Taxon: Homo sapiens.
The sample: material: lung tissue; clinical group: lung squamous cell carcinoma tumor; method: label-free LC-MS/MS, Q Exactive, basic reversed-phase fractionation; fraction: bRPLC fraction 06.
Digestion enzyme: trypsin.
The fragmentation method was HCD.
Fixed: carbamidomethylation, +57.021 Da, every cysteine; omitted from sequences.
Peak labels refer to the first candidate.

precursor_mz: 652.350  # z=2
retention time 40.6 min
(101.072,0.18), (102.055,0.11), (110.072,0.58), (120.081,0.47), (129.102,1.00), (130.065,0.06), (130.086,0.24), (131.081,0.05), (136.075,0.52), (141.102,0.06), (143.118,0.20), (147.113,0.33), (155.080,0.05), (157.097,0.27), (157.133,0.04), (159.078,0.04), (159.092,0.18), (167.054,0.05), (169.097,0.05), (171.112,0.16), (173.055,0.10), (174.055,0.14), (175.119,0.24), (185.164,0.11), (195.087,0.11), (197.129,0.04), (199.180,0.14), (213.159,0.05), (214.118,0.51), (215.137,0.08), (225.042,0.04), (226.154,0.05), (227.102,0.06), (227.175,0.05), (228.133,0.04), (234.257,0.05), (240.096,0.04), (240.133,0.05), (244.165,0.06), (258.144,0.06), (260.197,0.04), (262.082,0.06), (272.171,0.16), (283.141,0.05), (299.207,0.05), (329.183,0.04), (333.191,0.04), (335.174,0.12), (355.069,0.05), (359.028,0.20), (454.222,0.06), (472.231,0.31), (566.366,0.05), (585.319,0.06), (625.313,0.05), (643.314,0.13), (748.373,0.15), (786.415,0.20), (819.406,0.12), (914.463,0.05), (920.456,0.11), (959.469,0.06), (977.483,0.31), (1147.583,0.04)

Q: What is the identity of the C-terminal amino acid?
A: Lysine, written K.

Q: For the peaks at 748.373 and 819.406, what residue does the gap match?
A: Between the peaks lies a gap of 71.033, matching alanine (A), for which the residue mass is 71.037.

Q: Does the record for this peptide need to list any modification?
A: Yes, it carries carbamylation on the N-terminus.

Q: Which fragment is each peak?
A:
147.113	y1 +K
335.174	y3 +GM
472.231	y4 +H
585.319	y5 +I
748.373	y6 +Y
819.406	y7 +A
920.456	y8 +T
977.483	y9 +G
1147.583	y11 +GL
157.097	b1 +(+43.01)-L
214.118	b2 +G
130.086	y1-NH3
454.222	y4-H2O
959.469	y9-H2O
129.102	a1
299.207	a3
131.081	internal GT-CO
143.118	internal GL-CO
159.078	internal GT
171.112	internal GL
195.087	internal HG
228.133	internal GLG
329.183	internal GLGT
110.072	imm(H)
136.075	imm(Y)

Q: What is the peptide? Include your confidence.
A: (+43.01)-LGLGTAYIHGMK (confidence 90%)

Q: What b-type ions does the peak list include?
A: b1 and b2.

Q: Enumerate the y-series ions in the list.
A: y1, y3, y4, y5, y6, y7, y8, y9 and y11.

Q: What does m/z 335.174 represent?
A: The peak at m/z 335.174 is the ion y3, which here means the last 3 residues (GMK), charge 1+.